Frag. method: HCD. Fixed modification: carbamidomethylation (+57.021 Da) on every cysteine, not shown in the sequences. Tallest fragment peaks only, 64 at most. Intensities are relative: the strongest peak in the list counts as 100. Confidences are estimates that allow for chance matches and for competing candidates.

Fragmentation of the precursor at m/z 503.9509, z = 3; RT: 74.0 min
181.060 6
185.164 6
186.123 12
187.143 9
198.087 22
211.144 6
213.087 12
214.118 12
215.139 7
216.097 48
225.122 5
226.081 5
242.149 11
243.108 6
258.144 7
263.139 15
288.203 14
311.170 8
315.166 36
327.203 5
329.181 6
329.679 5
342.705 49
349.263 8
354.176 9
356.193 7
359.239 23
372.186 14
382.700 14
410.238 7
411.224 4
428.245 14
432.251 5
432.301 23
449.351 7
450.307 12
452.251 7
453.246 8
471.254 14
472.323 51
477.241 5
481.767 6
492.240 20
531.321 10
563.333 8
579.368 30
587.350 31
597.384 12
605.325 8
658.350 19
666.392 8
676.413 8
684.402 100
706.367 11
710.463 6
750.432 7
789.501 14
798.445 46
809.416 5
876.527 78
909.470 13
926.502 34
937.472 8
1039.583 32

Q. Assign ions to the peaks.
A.
288.203	y2
359.239	y3
472.323	y4
587.350	y5
684.402	y6
342.705	y6²⁺
798.445	y7
926.502	y8
1039.583	y9
258.144	b2
372.186	b3
471.254	b4
666.392	y6-H2O
909.470	y8-NH3
354.176	b3-H2O
453.246	b4-H2O
809.416	b7-NH3
186.123	NV-CO internal
198.087	TN-H2O internal
213.087	PD internal
214.118	NV internal
216.097	TN internal
242.149	LQ internal
243.108	QN internal
315.166	TNV internal
327.203	NVL internal
356.193	LQN internal

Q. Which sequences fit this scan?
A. [Carbamyl]-ITNVLQNPDLALR - firm, 99%

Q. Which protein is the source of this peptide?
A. Clathrin heavy chain 1 (CLTC, Q00610), residues 338 to 350.

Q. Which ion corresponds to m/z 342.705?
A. What appears at m/z 342.705 is y6²⁺, namely the last 6 residues (PDLALR), charge 2+.

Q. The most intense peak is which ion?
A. The peak at m/z 684.402 is assigned to y6, which represents the last 6 residues (PDLALR), charge 1+.